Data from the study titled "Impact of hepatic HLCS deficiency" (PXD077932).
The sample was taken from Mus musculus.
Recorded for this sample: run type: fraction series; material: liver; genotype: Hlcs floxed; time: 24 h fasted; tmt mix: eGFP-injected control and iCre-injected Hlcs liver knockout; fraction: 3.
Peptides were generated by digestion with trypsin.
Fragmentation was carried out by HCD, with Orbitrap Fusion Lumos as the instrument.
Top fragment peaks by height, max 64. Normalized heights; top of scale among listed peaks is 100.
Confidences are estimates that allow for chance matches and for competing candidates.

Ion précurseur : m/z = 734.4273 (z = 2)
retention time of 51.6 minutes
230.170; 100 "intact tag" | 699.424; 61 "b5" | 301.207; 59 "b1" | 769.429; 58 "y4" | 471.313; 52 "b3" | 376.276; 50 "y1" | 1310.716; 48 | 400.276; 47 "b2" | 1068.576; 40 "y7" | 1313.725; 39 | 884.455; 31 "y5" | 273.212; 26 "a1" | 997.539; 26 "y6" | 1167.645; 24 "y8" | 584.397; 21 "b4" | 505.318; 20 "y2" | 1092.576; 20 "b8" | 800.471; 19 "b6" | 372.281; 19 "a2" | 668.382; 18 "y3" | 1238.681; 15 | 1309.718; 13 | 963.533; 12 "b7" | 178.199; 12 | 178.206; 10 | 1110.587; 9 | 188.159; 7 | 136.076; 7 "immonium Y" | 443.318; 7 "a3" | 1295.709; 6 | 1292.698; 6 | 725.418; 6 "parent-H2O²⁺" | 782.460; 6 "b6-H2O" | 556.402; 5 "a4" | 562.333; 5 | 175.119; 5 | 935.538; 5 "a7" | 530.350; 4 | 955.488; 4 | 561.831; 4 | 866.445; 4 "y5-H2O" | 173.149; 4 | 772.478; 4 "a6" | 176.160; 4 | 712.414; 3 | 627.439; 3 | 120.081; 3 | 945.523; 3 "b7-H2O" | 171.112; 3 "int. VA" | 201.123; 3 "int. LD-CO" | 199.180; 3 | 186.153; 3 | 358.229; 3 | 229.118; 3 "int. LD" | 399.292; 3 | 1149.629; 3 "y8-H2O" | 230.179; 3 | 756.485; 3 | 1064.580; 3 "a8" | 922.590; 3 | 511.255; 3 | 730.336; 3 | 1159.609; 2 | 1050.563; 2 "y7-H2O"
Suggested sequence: (tmt)-AVALDTYEK(tmt), probability 99%
Error: +1.0 ppm
Intensity explained: 77%
Bond coverage: 8 of 8
Species: Mus musculus
Observed mass: 1466.840 Da